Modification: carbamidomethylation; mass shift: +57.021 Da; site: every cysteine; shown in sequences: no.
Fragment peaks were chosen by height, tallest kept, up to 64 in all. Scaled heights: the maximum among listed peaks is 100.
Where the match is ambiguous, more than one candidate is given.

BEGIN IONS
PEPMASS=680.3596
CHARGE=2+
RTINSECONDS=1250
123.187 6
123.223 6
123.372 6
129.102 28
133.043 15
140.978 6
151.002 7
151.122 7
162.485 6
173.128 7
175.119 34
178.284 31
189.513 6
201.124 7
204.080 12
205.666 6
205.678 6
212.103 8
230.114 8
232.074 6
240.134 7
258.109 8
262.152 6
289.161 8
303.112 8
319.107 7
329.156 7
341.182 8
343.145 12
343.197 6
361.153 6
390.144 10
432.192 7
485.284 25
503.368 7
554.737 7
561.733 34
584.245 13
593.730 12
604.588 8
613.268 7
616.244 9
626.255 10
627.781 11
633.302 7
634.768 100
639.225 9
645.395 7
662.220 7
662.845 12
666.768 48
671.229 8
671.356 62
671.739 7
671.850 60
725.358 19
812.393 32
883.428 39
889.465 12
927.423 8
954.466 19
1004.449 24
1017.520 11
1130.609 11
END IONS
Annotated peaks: y5 = 645.395 | y7 +ED = 889.465 | y8 +Q = 1017.520 | y9 +L = 1130.609 | b2 +QT = 230.114 | b3 +L = 343.197 | y1-H2O = 129.102 | b2-H2O = 212.103 | parent-H2O^2 = 671.356 | parent-NH3^2 = 671.850
Best match: QTLQEDLQKEK
Match confidence: probable, 90%
Molecular formula: C57H98N16O22 | Calculated monoisotopic mass: 1358.7042 Da | Error: +0.4 ppm | Matched intensity: 22% | Bonds covered: 4 of 10 | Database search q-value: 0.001 | From protein: RUN and FYVE domain-containing protein 2 (RUFY2, Q8WXA3) | Protein positions: 457-467 | Taxon: Homo sapiens | Measured neutral mass: 1358.705 Da | Residues the ladder does not order: Q1-T2, E5-D6, L7-K11

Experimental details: The biological source of the sample is Homo sapiens. Sample conditions: strain: U2OS; material: cells; genotype: overexpression of TMEM55B-GFP; extract: GFP immunoprecipitation, gel bands. The peptides come from proteins digested with trypsin. The instrument was Orbitrap Fusion Lumos, and the fragmentation method was HCD.